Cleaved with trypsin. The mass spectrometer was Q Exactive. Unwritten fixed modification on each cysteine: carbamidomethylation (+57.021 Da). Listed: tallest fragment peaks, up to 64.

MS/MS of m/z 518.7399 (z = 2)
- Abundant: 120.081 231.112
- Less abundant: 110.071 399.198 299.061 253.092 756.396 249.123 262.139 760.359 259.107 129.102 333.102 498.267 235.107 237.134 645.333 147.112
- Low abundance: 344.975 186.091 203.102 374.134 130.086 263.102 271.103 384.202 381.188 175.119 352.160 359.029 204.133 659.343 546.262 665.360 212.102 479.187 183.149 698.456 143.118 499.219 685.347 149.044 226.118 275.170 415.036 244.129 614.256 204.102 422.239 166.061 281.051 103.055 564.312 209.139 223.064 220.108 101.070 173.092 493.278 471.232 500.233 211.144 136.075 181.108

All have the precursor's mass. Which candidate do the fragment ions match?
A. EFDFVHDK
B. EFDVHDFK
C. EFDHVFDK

Answer: A, EFDFVHDK.

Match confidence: 99%
Matched peaks: 120.081 imm F | 110.071 imm H | 399.198 y(3) | 253.092 internal-HD | 249.123 a(2) | 262.139 y(2) | 760.359 y(6) | 259.107 b(2)-H2O | 129.102 y(1)-H2O | 498.267 y(4) | 235.107 internal-FD-CO | 237.134 internal-VH | 645.333 y(5) | 147.112 y(1) | 374.134 b(3)-H2O | 130.086 y(1)-NH3 | 263.102 internal-FD | 384.202 internal-FVH | 381.188 y(3)-H2O | 352.160 internal-VHD | 244.129 y(2)-H2O | 209.139 internal-VH-CO
Apparently also in the isolation window: QEITAAFAGK, 2+, precursor 518.28. Ions: 204.133 y(2) | 275.170 y(3) | 422.239 y(4) | 493.278 y(5) | 564.312 y(6) | 665.360 y(7)